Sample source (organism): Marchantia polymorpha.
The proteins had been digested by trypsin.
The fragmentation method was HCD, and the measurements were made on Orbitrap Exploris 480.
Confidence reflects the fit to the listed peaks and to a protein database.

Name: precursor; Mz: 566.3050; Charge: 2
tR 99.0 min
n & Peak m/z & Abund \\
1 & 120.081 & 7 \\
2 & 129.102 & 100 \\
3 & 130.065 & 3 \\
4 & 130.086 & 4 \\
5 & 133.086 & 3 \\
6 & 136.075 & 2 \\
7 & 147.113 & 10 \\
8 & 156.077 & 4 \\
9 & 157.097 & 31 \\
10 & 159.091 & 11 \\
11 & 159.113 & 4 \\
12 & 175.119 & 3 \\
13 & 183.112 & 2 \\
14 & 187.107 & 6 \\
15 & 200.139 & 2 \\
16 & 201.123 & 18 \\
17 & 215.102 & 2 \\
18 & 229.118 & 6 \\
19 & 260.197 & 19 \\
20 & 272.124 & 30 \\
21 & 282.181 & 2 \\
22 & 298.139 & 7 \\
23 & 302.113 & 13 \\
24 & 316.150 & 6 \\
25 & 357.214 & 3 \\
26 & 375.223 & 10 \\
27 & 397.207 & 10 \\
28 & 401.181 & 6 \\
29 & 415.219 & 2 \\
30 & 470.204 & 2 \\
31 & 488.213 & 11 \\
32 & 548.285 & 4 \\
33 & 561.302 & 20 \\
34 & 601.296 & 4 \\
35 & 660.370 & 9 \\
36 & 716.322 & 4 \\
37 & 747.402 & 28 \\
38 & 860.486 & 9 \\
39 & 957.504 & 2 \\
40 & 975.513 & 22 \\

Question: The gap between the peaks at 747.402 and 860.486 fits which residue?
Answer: A gap of 113.084 fits leucine or isoleucine (L/I), residue mass 113.084.

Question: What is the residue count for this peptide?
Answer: It has 10 residues.

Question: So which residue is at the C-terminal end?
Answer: K, lysine.

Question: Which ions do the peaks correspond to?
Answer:
147.113: y1+
260.197: y2+
375.223: y3+
561.302: y4+
660.370: y5+
747.402: y6+
860.486: y7+
975.513: y8+
157.097: b2+
272.124: b3+
130.086: y1-NH3+
357.214: y3-H2O+
957.504: y8-H2O+
129.102: a2+
159.113: internal SV-CO
183.112: internal LS-H2O
187.107: internal SV
201.123: internal LS
215.102: internal VD
229.118: internal DL
298.139: internal DLS-H2O
302.113: internal WD
316.150: internal DLS
401.181: internal VWD
415.219: internal VDLS
488.213: internal SVWD
159.091: Imm-W

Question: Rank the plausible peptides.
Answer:
#1 GVDLSVWDIK	confident

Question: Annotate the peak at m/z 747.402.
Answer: At m/z 747.402: y6+, corresponding to the last 6 residues (SVWDIK), charge 1+.

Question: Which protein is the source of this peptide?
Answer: WD repeat-containing protein 74 (AXG93_1842s1160, A0A176WGD3), residues 199 to 208.

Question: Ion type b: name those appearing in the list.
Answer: b2 and b3.

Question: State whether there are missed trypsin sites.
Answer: Missed sites: 0.